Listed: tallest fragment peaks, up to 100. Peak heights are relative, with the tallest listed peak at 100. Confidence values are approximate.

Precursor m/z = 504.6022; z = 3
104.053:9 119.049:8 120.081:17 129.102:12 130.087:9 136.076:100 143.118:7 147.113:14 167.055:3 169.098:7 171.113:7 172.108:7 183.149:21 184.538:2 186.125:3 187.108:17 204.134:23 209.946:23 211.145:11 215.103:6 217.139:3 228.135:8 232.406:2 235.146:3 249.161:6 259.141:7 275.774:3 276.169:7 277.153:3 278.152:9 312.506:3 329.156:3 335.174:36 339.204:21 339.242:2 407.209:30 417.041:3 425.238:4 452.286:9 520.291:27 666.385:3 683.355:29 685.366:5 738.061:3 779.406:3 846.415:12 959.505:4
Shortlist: {"VDPIQLYYLMSR[+14.0157]": "90%"}
Elemental formula: C70H110N16O19S | Monoisotopic mass: 1510.7854 Da | Intensity explained: 60% | Cleavages seen: 8 of 11 | Taxon: Bacillus subtilis
Peak identities: M immonium 104.053, Y immonium 136.076, y1-NH3 172.108, int(PI-CO) 183.149, a2 187.108, int(PI) 211.145, b2 215.103, int(LY-CO) 249.161, y2-NH3 259.141, y2 276.169, int(LY) 277.153, int(PIQ) 339.204, y3 407.209, b4 425.238, int(PIQL) 452.286, y4 520.291, b6 666.385, y5 683.355, y6 846.415, y7 959.505

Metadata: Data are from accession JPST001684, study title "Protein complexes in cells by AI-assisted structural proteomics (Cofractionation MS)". The sample originates from Bacillus subtilis subsp. subtilis str. 168. Experimental condition: strain: 168. Digested with trypsin. Instrument = Q Exactive.